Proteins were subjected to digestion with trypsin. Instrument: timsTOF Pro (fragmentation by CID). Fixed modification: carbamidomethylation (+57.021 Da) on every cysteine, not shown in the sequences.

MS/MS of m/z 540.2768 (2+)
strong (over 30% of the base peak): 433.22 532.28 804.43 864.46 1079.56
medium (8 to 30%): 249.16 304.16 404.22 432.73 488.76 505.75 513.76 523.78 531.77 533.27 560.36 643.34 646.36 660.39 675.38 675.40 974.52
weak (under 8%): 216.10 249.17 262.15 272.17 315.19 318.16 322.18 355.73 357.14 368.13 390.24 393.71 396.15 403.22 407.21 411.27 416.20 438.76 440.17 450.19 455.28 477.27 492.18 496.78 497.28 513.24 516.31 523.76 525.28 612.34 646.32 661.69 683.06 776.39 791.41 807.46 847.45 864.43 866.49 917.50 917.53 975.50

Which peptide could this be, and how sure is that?
SQGFKVEER [strong, 85%]

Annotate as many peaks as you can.
304.16 y2; 532.28 y4; 404.22 y6^2+; 864.46 y7; 432.73 y7^2+; 216.10 b2; 776.39 b7; 643.34 y5-NH3; 322.18 y5-NH3^2+; 974.52 y8-H2O; 975.50 y8-NH3; 531.77 prec-NH3^2+